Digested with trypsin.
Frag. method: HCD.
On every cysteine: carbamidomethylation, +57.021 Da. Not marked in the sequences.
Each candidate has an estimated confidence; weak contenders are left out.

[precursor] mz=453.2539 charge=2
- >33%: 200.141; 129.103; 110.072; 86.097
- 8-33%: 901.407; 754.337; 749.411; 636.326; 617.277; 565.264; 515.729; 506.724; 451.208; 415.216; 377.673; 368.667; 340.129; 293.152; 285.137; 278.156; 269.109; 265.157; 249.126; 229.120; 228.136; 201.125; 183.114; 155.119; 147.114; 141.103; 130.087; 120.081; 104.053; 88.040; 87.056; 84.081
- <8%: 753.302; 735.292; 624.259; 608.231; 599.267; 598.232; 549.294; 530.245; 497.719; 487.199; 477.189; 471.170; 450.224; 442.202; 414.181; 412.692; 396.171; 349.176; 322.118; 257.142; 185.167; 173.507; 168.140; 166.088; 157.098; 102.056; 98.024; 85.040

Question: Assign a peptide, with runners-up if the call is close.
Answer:
- GVLSVTSDK (secure)

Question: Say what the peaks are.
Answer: 147.114 y1 | 349.176 y3 | 450.224 y4 | 549.294 y5 | 636.326 y6 | 749.411 y7 | 157.098 b2 | 130.087 y1-NH3 | 129.103 a2 | 84.081 Imm-K-NH3 | 86.097 Imm-L/I | 88.040 Imm-D

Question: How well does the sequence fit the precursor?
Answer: Compared with the calculated m/z (453.2506), the error amounts to +7.4 ppm.

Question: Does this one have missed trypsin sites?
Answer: None.